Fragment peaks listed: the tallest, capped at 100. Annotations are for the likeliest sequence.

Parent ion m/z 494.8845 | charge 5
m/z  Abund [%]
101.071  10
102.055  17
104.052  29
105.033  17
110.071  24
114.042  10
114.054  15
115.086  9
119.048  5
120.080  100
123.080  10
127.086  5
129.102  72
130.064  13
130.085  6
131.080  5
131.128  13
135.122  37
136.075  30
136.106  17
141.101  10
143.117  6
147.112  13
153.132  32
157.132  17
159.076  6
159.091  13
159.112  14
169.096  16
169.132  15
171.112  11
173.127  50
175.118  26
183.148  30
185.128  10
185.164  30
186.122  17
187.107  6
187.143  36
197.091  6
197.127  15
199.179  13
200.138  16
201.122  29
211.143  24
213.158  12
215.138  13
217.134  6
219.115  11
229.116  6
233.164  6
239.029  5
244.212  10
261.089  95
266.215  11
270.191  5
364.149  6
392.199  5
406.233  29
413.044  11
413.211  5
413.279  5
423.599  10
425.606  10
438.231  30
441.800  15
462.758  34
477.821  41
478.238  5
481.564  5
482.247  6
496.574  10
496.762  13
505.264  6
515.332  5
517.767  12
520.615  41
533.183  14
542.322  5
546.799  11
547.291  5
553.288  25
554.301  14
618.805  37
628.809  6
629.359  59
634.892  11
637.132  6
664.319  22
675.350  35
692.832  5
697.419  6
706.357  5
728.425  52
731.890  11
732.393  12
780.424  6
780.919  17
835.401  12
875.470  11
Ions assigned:
175.118  y1 +R
706.357  y6
835.401  y7 +E
482.247  y8²⁺ +K
517.767  y9²⁺ +A
553.288  y10²⁺ +A
618.805  y11²⁺ +M
675.350  y12²⁺ +I
731.890  y13²⁺ +L
780.424  y14²⁺ +P
520.615  y14³⁺
554.301  y15³⁺ +T
185.128  b2 +LA
697.419  b7
197.127  b4-NH3²⁺
157.132  a2
102.055  imm E
104.052  imm M
732.393  y13²⁺ isotope
Candidate peptides:
  LAKPLSSLTPLIMAAKEAMKSNR: 99%
Molecular formula: C108H192N30O31S2; Monoisotopic mass: 2469.3811 Da; Share of listed intensity explained: 19%; Protein match: Serine/threonine-protein kinase PAK 2 (PAK2, Q13177); Observed mass: 2469.386 Da

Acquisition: Organism(s): Homo sapiens. enzyme=trypsin. Precursors were fragmented using HCD.